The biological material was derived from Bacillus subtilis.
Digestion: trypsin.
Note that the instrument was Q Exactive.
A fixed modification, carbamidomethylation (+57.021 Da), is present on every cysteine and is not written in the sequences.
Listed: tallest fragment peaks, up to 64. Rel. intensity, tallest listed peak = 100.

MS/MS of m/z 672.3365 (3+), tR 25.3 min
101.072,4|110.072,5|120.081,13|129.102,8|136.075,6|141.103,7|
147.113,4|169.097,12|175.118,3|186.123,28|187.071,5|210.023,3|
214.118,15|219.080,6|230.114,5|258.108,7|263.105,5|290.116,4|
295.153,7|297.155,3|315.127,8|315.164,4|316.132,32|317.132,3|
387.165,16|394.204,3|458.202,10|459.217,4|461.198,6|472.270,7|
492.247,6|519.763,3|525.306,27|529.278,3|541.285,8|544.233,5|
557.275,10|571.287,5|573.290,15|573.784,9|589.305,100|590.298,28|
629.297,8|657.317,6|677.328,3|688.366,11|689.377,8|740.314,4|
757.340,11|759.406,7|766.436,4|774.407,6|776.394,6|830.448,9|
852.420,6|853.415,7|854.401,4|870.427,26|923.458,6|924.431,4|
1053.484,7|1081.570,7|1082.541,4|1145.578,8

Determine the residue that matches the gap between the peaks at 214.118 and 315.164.
Subtraction gives 101.046, which matches the residue mass of threonine (T) (101.048).

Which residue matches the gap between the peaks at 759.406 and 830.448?
Peak-to-peak difference 71.042; matches alanine (A), residue mass 71.037.

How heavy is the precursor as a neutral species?
2013.988 Da, i.e. (m/z − 1.00728) × 3.

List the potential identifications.
NVTQGEQIPAM[Oxidation]AAVPPTM[Oxidation]K, 99%

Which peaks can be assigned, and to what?
- y5+, 589.305
- internal-PAM[Oxidation], 316.132
- a2+, 186.123
- y5-CH4SO+, 525.306
- b8+, 870.427
- y11++, 573.290
- b2+, 214.118
- internal-PA, 169.097
- b7+, 757.340
- y6+, 688.366
- internal-PAM[Oxidation]AA, 458.202
- internal-PAM[Oxidation]AAV, 557.275
- y8+, 830.448
- internal-QGE, 315.127
- y1-H2O+, 129.102
- b6+, 629.297
- y11+, 1145.578
- y11-CH4SO++, 541.285
- y7+, 759.406
- y5++, 295.153
- internal-EQ, 258.108
- internal-PA-CO, 141.103
- y11-CH4SO+, 1081.570
- b8-NH3+, 853.415
- y4+, 492.247
- internal-AM[Oxidation], 219.080
- b8-H2O+, 852.420
- internal-TQ, 230.114
- internal-GE, 187.071
- y5-H2O+, 571.287
- immonium Q, 101.072
- y1+, 147.113
- internal-AM[Oxidation]A, 290.116
- b3+, 315.164
- b7-NH3+, 740.314
- b3-H2O+, 297.155

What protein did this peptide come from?
Oligopeptide ABC transporter substrate-binding protein OppA (oppA, A0AAQ3IIV1), residues 333 to 351.